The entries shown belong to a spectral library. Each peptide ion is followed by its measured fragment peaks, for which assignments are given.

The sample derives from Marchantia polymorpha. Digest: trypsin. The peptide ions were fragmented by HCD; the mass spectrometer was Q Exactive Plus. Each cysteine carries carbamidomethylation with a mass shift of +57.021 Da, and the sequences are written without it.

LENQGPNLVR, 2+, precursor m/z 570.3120
```text
1) 101.00 = 0.06
2) 102.06 = 0.20 = immonium E
3) 104.05 = 0.10
4) 115.09 = 0.06
5) 120.08 = 0.17
6) 129.10 = 0.19
7) 132.08 = 0.19
8) 133.04 = 0.18
9) 136.08 = 0.14
10) 143.12 = 0.08
11) 145.06 = 0.05
12) 147.11 = 0.12
13) 159.08 = 0.07
14) 170.74 = 0.06
15) 171.11 = 0.08
16) 175.12 = 0.53 = y1
17) 187.07 = 0.13
18) 191.12 = 0.07
19) 201.10 = 0.07
20) 213.09 = 0.10
21) 214.12 = 0.10
22) 215.14 = 0.73 = a2
23) 217.08 = 0.05
24) 220.08 = 0.06
25) 226.08 = 0.17 = EN-H2O internal
26) 243.11 = 0.23 = NQ internal
27) 243.13 = 0.60 = b2
28) 244.09 = 0.06 = EN internal
29) 244.17 = 0.07
30) 246.13 = 0.09
31) 265.63 = 0.05
32) 274.19 = 0.21 = y2
33) 316.11 = 0.11
34) 344.18 = 0.18
35) 348.16 = 0.06
36) 348.81 = 0.07
37) 357.17 = 0.09 = b3
38) 374.20 = 0.12
39) 383.22 = 0.09
40) 386.27 = 0.05
41) 387.27 = 0.07 = y3
42) 414.53 = 0.05
43) 431.73 = 0.12
44) 432.22 = 0.13
45) 457.27 = 0.08
46) 494.13 = 0.06
47) 495.21 = 0.06
48) 546.30 = 0.09
49) 598.36 = 0.55 = y5
50) 655.39 = 1.00 = y6
51) 680.29 = 0.08
52) 682.71 = 0.08
53) 725.36 = 0.10
54) 760.39 = 0.17
55) 761.38 = 0.06
56) 783.45 = 0.37 = y7
57) 847.79 = 0.06
58) 880.46 = 0.15 = y8-NH3
59) 892.44 = 0.07
60) 897.49 = 0.71 = y8
61) 1009.51 = 0.11 = y9-NH3
62) 1026.53 = 0.15 = y9
63) 1037.50 = 0.17
64) 1069.36 = 0.07
```
Reliability: 0.99

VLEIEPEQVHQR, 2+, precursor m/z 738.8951
```text
1) 102.06 = 0.06 = immonium E
2) 115.09 = 0.03
3) 120.06 = 0.03
4) 129.10 = 0.11
5) 129.74 = 0.03
6) 130.09 = 0.05
7) 133.04 = 0.04
8) 136.08 = 0.05
9) 147.11 = 0.05
10) 157.13 = 0.25
11) 160.13 = 0.03
12) 167.72 = 0.03
13) 175.12 = 0.09 = y1
14) 185.13 = 0.16
15) 185.16 = 0.31 = a2
16) 210.62 = 0.04
17) 213.16 = 0.31 = b2
18) 215.14 = 0.10 = LE-CO internal
19) 225.12 = 0.04 = LE-H2O internal
20) 243.13 = 0.19 = LE internal
21) 267.05 = 0.04
22) 284.20 = 0.04
23) 289.13 = 0.05
24) 303.18 = 0.06 = y2
25) 307.14 = 0.16
26) 342.20 = 0.40 = b3
27) 356.22 = 0.05 = LEI internal
28) 372.17 = 0.08 = EIE internal
29) 406.21 = 0.06
30) 427.29 = 0.05 = a4
31) 440.23 = 0.10 = y3
32) 447.23 = 0.27 = y7 2+
33) 455.29 = 0.06 = b4
34) 471.25 = 0.09
35) 485.26 = 0.04 = LEIE internal
36) 502.75 = 0.05 = y8-H2O 2+
37) 505.28 = 0.04
38) 539.30 = 0.04 = y4
39) 568.30 = 0.07 = y9 2+
40) 620.30 = 0.08
41) 623.38 = 0.04
42) 623.81 = 0.04 = y10-H2O 2+
43) 632.81 = 0.05 = y10 2+
44) 667.36 = 0.06 = y5
45) 670.82 = 0.04
46) 689.36 = 0.05 = y11 2+
47) 769.84 = 0.04
48) 806.40 = 0.05
49) 826.37 = 0.07
50) 875.90 = 0.06
51) 876.42 = 0.15
52) 878.49 = 0.05
53) 893.46 = 1.00 = y7
54) 1012.48 = 0.04
55) 1022.50 = 0.37 = y8
56) 1023.49 = 0.09
57) 1061.49 = 0.03
58) 1066.63 = 0.03
59) 1067.41 = 0.04
60) 1068.27 = 0.05
61) 1071.44 = 0.05
62) 1135.59 = 0.22 = y9
63) 1264.63 = 0.17 = y10
64) 1265.62 = 0.05
```
Reliability: 0.99

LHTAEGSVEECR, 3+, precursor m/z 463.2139
```text
1) 102.06 = 0.21 = immonium E
2) 110.07 = 0.10 = immonium H
3) 120.08 = 0.03
4) 124.08 = 0.03
5) 129.07 = 0.03
6) 129.10 = 0.07
7) 133.04 = 0.06 = immonium C(cam)
8) 136.08 = 0.04
9) 141.10 = 0.04
10) 143.12 = 0.03
11) 145.10 = 0.03 = TA-CO internal
12) 147.11 = 0.04
13) 158.09 = 0.04 = y1-NH3
14) 159.11 = 0.09 = SV-CO internal
15) 166.06 = 0.04
16) 173.09 = 0.03 = TA internal
17) 173.13 = 0.03
18) 175.12 = 0.24 = y1
19) 187.11 = 0.03 = SV internal
20) 198.12 = 0.02
21) 201.12 = 0.07 = VE-CO internal
22) 223.16 = 0.03 = a2
23) 223.59 = 0.02 = y3-H2O 2+
24) 229.12 = 0.04 = VE internal
25) 234.12 = 0.05
26) 239.11 = 0.03 = HT internal
27) 241.08 = 0.03
28) 251.15 = 0.28 = b2
29) 288.12 = 0.03 = y4-H2O 2+
30) 318.12 = 0.09 = y2-NH3
31) 318.66 = 0.02
32) 325.67 = 0.04
33) 334.19 = 0.03 = b3-H2O
34) 335.15 = 0.34 = y2
35) 339.66 = 0.04 = b7-H2O 2+
36) 346.65 = 0.04 = y5 2+
37) 352.20 = 0.09 = b3
38) 359.03 = 0.05
39) 360.03 = 0.16
40) 366.20 = 0.03
41) 375.20 = 0.07
42) 401.11 = 0.04
43) 405.22 = 0.04 = b4-H2O
44) 419.27 = 0.09
45) 423.23 = 0.05 = b4
46) 430.09 = 0.15
47) 433.21 = 0.04
48) 446.18 = 0.06 = y3-H2O
49) 475.29 = 0.02
50) 534.27 = 0.03 = b5-H2O
51) 552.28 = 0.09 = b5
52) 575.22 = 0.22 = y4-H2O
53) 576.22 = 0.05
54) 591.29 = 0.05 = b6-H2O
55) 593.23 = 1.00 = y4
56) 609.30 = 0.10 = b6
57) 650.32 = 0.02
58) 660.31 = 0.08
59) 668.34 = 0.04 = a7
60) 678.32 = 0.37 = b7-H2O
61) 692.30 = 0.16 = y5
62) 696.33 = 0.20 = b7
63) 777.39 = 0.05 = b8-H2O
64) 795.40 = 0.03 = b8
```
Reliability: 0.99

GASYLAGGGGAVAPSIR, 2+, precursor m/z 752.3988
```text
1) 101.07 = 0.05 = a2
2) 104.61 = 0.06
3) 112.51 = 0.05
4) 120.08 = 0.22
5) 129.07 = 0.03 = b2
6) 129.10 = 0.07
7) 133.04 = 0.03
8) 136.08 = 0.22 = immonium Y
9) 147.11 = 0.04
10) 175.12 = 0.15 = y1
11) 198.09 = 0.05 = b3-H2O
12) 200.14 = 0.04
13) 216.10 = 0.12 = b3
14) 223.11 = 0.05 = SY-CO internal
15) 228.13 = 0.04 = GAV internal
16) 242.15 = 0.03 = LAG internal
17) 244.16 = 0.04
18) 249.16 = 0.04 = YL-CO internal
19) 251.10 = 0.06 = SY internal
20) 277.15 = 0.05 = YL internal
21) 284.16 = 0.04
22) 316.13 = 0.03
23) 333.15 = 0.10
24) 346.18 = 0.04
25) 351.16 = 0.08 = a4
26) 361.15 = 0.17 = b4-H2O
27) 379.16 = 0.09 = b4
28) 403.20 = 0.05
29) 405.18 = 0.03
30) 421.20 = 0.03
31) 429.21 = 0.03
32) 432.18 = 0.04
33) 446.24 = 0.04
34) 447.22 = 0.04
35) 450.20 = 0.06
36) 455.26 = 0.04 = y4-NH3
37) 464.25 = 0.15 = a5
38) 472.29 = 0.25 = y4
39) 474.23 = 0.12 = b5-H2O
40) 492.24 = 0.07 = b5
41) 500.25 = 0.04
42) 535.29 = 0.06 = a6
43) 543.32 = 0.23 = y5
44) 545.27 = 0.06 = b6-H2O
45) 563.28 = 0.04 = b6
46) 591.28 = 0.05
47) 612.78 = 0.03
48) 615.78 = 0.04
49) 642.39 = 0.12 = y6
50) 662.32 = 0.05
51) 713.42 = 0.05 = y7
52) 770.45 = 0.10 = y8
53) 778.30 = 0.04
54) 799.81 = 0.03
55) 827.47 = 0.19 = y9
56) 842.30 = 0.08
57) 848.40 = 0.03
58) 884.49 = 0.24 = y10
59) 925.36 = 0.04
60) 941.51 = 1.00 = y11
61) 941.71 = 0.03
62) 989.36 = 0.04
63) 1012.55 = 0.89 = y12
64) 1125.63 = 0.22 = y13
```
Reliability: 0.99